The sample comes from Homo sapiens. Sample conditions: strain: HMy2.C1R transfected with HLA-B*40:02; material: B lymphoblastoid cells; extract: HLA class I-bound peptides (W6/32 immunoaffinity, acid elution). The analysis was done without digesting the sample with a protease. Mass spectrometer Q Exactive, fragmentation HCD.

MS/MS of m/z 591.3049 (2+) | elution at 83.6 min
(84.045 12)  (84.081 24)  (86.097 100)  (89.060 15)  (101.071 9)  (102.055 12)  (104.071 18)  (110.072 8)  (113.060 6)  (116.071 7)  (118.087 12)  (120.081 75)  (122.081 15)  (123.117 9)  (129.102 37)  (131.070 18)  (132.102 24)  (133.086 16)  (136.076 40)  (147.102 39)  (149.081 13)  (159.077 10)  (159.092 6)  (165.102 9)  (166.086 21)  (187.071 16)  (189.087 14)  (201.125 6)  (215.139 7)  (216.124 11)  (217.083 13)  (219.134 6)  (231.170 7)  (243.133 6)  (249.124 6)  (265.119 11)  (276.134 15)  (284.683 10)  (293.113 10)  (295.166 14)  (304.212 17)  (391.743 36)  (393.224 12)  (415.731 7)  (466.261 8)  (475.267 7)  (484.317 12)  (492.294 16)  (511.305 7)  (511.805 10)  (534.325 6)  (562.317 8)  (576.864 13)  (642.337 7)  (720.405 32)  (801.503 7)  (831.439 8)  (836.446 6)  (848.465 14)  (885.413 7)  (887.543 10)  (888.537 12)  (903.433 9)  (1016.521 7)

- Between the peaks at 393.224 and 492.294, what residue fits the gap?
  Measured gap 99.070 versus residue mass 99.068: a match to valine (V).

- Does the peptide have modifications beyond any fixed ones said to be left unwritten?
  The answer is no.

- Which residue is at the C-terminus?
  Phenylalanine, written F.

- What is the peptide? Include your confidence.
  {"GEFQEVVRAF": "90%"}

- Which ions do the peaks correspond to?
  imm. E-18 at 84.045 | imm. Q at 101.071 | imm. E at 102.055 | imm. F at 120.081 | a2 at 159.077 | y1 at 166.086 | b2 at 187.071 | y3 at 393.224 | y7-18^2 at 415.731 | y4-17 at 475.267 | y4 at 492.294 | y6 at 720.405 | y7-17 at 831.439 | y7 at 848.465 | b9 at 1016.521

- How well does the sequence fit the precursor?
  By calculation the m/z is 591.3011, which means an error of +6.4 ppm.

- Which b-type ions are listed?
  b2 and b9.

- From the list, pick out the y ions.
  y1, y3, y4, y6 and y7.